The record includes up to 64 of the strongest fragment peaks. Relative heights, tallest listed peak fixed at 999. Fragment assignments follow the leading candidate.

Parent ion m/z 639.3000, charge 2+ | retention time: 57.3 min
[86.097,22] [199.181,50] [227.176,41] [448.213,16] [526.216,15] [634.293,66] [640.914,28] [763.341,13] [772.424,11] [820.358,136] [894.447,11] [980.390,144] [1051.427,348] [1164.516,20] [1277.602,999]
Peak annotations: prec at 1277.602; y(9) at 1051.427; y(8) at 980.390; y(7) at 820.358; y(5) at 634.293; a(2) at 199.181; b(2) at 227.176; imm(L/I) at 86.097; y(10) at 1164.516; y(4) at 448.213; y(9)^2 at 526.216; y(6) at 763.341
Suggested sequence: LLAC[+57.0215]GEWSADR, very strong
Modified residues: carbamidomethylation on C4
Formula: C54H84N16O18S
Theoretical neutral mass: 1276.5870 Da
Precursor error: -1.2 ppm
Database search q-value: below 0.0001
Organism: Pseudomonas fluorescens
Neutral mass: 1276.585 Da
Order not shown by the fragments: S8-R11

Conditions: Sample organism: Pseudomonas fluorescens. The sample: material: cells; medium: BHI broth; time: 24 h growth; extract: whole-cell lysate, tryptic digest. The proteins underwent trypsin digestion. Recorded on TripleTOF 6600.